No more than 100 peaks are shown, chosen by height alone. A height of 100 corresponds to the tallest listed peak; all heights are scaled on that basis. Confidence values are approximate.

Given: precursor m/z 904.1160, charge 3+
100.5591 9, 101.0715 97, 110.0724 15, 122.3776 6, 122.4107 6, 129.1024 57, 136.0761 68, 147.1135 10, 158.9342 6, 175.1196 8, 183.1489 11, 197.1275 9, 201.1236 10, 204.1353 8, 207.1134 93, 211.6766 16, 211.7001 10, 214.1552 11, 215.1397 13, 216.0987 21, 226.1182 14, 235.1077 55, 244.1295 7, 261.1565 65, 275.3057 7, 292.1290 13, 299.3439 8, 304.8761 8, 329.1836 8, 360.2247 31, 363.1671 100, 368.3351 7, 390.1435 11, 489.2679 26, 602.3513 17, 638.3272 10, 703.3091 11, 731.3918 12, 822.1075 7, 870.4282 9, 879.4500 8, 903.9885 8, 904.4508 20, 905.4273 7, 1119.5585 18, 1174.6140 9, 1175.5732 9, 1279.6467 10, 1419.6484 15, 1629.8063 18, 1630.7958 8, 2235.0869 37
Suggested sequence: AYQISQFDKPIGENGW(diox)IEIEVGGK (prob. 85%)
Modifications: dioxidation on W16
Monoisotopic mass: 2709.3286 Da
Error: -0.9 ppm
Backbone bonds with an ion: 14 of 23
Protein: Aspartyl/glutamyl-tRNA(Asn/Gln) amidotransferase subunit B (gatB, O30509)
Order not fixed by the main ion series: A1-Y2, S5-D8, P10-I11, G12-N14, G15-I17
Fragment assignments:
- 147.1135: y1
- 204.1353: y2
- 261.1565: y3
- 360.2247: y4
- 489.2679: y5
- 602.3513: y6
- 731.3918: y7
- 1119.5585: y10
- 1419.6484: y13
- 1629.8063: y15
- 879.4500: y16²⁺
- 2235.0869: y20
- 1174.6140: y21²⁺
- 235.1077: b2
- 363.1671: b3
- 129.1024: y1-H2O
- 244.1295: y3-NH3
- 207.1134: a2
- 201.1236: internal-IS
- 216.0987: internal-SQ
- 292.1290: internal-YQ
- 329.1836: internal-QIS
- 390.1435: internal-NGW(diox)
- 101.0715: immonium Q
- 136.0761: immonium Y
- 1630.7958: y15 M+1

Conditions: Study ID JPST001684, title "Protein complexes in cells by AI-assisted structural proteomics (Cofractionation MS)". The sample under study is from Bacillus subtilis subsp. subtilis str. 168. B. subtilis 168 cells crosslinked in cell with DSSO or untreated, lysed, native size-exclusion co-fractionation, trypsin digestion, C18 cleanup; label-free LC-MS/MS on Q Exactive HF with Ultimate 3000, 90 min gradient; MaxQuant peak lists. Recorded for this sample: strain: 168. The digest was prepared with trypsin.